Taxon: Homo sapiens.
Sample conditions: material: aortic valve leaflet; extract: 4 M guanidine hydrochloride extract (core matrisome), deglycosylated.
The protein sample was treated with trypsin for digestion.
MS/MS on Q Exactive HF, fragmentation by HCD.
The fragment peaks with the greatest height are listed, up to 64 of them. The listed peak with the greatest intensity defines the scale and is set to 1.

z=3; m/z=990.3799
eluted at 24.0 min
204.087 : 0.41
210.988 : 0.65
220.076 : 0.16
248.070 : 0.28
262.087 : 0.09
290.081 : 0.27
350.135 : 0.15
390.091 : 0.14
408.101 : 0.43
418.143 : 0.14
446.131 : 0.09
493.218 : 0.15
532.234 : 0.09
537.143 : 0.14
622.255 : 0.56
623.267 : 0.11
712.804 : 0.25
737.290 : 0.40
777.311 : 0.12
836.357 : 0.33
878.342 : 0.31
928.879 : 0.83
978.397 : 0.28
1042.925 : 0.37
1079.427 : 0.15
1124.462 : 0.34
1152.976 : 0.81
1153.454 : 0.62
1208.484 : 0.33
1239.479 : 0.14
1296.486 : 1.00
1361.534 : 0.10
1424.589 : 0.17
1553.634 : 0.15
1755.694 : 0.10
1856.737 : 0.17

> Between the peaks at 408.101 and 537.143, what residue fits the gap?
Observed 129.042, residue mass 129.043, matched to glutamate (E).

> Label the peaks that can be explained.
493.218 is y4; 622.255 is y5; 737.290 is y6; 836.357 is y7; 1079.427 is y9; 1239.479 is y10; 1296.486 is y11; 1424.589 is y12; 712.804 is y12++; 1553.634 is y13; 777.311 is y13++; 1755.694 is y15; 878.342 is y15++; 1856.737 is y16; 928.879 is y16++; 978.397 is y17++; 1042.925 is y18++; 1124.462 is y19++; 1152.976 is y20++; 1361.534 is y23++; 248.070 is b2; 408.101 is b3; 537.143 is b4; 1208.484 is y21-NH3++; 390.091 is b3-H2O; 220.076 is a2; 262.087 is internal C[Carbamidomethyl]E-CO; 290.081 is internal C[Carbamidomethyl]E; 350.135 is internal GYE

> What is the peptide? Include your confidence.
C[Carbamidomethyl]SC[Carbamidomethyl]EQGYEVTSDEKGC[Carbamidomethyl]QDVDEC[Carbamidomethyl]ASR
Estimated confidence: near certain, 99%

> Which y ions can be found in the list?
y4, y5, y6, y7, y9, y10, y11, y12, y13, y15, y16, y17, y18, y19, y20 and y23.